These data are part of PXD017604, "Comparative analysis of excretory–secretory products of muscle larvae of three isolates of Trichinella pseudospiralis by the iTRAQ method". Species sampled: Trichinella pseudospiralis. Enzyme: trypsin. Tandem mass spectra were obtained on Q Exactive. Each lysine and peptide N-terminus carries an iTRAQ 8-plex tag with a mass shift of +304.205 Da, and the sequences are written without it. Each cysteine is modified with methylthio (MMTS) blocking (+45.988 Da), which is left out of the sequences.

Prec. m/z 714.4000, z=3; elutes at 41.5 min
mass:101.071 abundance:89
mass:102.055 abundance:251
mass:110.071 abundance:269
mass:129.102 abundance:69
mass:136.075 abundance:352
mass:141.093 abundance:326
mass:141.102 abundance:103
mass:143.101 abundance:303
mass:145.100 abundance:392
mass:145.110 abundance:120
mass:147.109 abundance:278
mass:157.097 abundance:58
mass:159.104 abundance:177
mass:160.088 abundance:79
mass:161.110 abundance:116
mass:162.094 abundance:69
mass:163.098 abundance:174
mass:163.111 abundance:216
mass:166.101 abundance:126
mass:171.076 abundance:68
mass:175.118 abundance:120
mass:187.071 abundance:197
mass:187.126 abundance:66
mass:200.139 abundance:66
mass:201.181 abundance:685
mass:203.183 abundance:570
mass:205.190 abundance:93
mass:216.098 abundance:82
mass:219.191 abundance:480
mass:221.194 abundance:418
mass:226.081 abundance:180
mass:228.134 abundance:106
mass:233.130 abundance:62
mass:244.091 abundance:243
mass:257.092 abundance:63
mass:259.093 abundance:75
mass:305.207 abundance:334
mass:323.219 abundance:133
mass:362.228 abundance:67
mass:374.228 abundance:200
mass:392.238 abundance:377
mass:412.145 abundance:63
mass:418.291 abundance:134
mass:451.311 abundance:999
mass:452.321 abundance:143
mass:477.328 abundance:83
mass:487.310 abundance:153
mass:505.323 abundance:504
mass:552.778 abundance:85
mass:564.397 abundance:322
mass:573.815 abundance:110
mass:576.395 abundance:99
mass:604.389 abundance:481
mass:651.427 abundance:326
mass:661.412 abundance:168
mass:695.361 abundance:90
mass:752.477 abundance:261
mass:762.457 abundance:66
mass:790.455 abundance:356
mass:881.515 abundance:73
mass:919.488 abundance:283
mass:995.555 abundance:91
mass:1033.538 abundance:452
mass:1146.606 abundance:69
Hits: {"SIVGEENLNETSLK": "very high"}
Formula: C78[13C]14H157N23[15N]2O32; Monoisotopic mass: 2140.1837 Da; Precursor mass error: -2.6 ppm; Intensity explained: 42%; Cleavages seen: 13 of 13; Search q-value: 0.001; From protein: ADP-ribose pyrophosphatase, mitochondrial (Nudt9, A0A0V1F0D3); Location: 435-448; Order not shown by the fragments: none
Fragment assignments: y1 451.311, y2 564.397, y3 651.427, y4 752.477, y5 881.515, y6 995.555, b1 392.238, b2 505.323, b3 604.389, b4 661.412, b5 790.455, b6 919.488, b7 1033.538, b8 1146.606, b2-H2O 487.310, a2 477.328, a3 576.395, a5 762.457, imm(E) 102.055, tag ion 305.207